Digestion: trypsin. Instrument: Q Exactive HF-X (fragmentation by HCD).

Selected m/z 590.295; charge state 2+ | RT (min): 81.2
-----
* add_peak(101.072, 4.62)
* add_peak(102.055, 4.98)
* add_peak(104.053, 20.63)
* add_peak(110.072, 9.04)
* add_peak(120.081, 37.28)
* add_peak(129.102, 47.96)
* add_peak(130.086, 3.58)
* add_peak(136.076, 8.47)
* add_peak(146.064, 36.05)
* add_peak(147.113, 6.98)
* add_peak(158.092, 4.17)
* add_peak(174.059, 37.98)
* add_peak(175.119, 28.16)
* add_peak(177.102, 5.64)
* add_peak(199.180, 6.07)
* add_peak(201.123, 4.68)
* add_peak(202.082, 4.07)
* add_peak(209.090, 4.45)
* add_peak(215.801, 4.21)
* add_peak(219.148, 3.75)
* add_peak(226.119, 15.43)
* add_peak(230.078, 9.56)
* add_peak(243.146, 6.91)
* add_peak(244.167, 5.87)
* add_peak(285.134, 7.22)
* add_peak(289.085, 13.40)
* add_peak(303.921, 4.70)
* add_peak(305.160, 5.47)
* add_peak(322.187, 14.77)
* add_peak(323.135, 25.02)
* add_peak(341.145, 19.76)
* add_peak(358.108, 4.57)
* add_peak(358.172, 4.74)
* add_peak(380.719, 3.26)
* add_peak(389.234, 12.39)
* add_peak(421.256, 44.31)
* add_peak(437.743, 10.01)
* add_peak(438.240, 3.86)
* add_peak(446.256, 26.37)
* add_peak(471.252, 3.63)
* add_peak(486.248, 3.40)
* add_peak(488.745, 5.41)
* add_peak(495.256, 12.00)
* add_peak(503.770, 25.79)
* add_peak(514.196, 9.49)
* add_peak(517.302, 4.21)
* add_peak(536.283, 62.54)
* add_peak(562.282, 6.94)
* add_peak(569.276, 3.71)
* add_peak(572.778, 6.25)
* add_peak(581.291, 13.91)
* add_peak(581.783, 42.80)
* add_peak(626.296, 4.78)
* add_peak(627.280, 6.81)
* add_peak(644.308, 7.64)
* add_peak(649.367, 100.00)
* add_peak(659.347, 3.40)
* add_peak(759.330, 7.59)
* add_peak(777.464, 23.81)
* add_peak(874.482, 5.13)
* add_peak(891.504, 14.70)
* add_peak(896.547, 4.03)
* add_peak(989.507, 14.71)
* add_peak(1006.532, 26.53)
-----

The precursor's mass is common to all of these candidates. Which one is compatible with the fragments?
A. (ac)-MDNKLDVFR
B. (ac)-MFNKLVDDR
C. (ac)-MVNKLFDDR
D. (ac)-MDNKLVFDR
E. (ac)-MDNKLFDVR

Option A, (ac)-MDNKLDVFR. Matched fragment ions of the b and y series: 15 for A, 4 for B, 4 for C, 12 for D and 12 for E.

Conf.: very strong
Peak assignments: 175.119 y1, 322.187 y2, 421.256 y3, 536.283 y4, 649.367 y5, 777.464 y6, 389.234 y6++, 891.504 y7, 446.256 y7++, 1006.532 y8, 503.770 y8++, 174.059 b1, 289.085 b2, 644.308 b5, 759.330 b6, 158.092 y1-NH3, 305.160 y2-NH3, 380.719 y6-NH3++, 874.482 y7-NH3, 437.743 y7-NH3++, 989.507 y8-NH3, 495.256 y8-NH3++, 514.196 b4-NH3, 626.296 b5-H2O, 627.280 b5-NH3, 146.064 a1, 581.291 parent-H2O++, 581.783 parent-NH3++, 202.082 DN-CO internal, 230.078 DN internal, 243.146 NK internal, 358.172 DNK internal, 104.053 immonium M, 120.081 immonium F